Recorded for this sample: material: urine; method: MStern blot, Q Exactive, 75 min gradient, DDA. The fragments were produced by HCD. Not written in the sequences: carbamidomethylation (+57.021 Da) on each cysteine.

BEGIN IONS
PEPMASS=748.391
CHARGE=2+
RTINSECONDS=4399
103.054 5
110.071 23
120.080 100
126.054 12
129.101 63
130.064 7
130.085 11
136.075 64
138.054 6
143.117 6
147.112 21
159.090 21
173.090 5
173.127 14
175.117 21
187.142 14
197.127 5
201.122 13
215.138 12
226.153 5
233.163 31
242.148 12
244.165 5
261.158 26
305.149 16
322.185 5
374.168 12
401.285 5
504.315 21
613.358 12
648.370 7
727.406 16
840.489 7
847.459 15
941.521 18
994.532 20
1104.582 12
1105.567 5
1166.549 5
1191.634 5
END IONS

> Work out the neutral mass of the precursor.
It comes to 1494.767 Da, via (m/z − 1.00728) × 2.

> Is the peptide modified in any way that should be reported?
None to report.

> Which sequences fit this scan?
FLMYTRYFLNK
Reliability: high, 99%
Other candidates: none in contention

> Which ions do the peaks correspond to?
imm F (120.080) | y1-H2O (129.101) | y1-NH3 (130.085) | imm Y (136.075) | y1 (147.112) | a2 (233.163) | b2 (261.158) | y6 (840.489) | y7 (941.521) | y8 (1104.582)